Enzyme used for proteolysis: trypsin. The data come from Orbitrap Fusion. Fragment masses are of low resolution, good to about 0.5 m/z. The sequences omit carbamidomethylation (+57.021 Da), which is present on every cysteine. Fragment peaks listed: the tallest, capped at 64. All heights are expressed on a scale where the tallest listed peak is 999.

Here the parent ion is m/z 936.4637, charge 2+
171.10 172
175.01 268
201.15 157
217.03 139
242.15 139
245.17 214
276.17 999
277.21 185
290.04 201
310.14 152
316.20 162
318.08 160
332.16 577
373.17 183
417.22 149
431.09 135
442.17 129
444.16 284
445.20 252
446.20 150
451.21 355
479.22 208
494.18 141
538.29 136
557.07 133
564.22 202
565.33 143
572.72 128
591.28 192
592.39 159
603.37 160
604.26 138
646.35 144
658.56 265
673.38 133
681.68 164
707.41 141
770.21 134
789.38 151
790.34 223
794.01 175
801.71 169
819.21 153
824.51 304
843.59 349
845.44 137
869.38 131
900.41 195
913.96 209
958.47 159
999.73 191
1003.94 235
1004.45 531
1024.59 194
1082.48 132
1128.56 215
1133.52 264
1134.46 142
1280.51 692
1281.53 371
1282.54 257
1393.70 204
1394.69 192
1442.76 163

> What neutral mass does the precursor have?
1870.913 Da, obtained as 2 × (m/z − 1.00728).

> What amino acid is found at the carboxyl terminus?
Arginine, i.e. R.

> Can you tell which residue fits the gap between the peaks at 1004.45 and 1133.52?
Gap of 129.07 observed, consistent with residue mass 129.04 for glutamate (E).

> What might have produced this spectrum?
  FPAYIFESQGEIVDTR (confidence 0.99)

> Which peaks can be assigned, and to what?
y1 (175.01) | y2 (276.17) | y5 (603.37) | y7 (789.38) | y9 (1004.45) | y10 (1133.52) | y11 (1280.51) | y12 (1393.70) | b2 (245.17) | b3 (316.20) | b4 (479.22) | y3-H2O (373.17) | y8-NH3 (900.41) | a2 (217.03) | a4 (451.21) | a5 (564.22) | y10 iso1 (1134.46) | y11 iso1 (1281.53) | y12 iso1 (1394.69)

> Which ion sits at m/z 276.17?
Assignment for m/z 276.17: y2, i.e. the last 2 residues (TR), charge 1+.

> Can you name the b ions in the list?
b2, b3 and b4.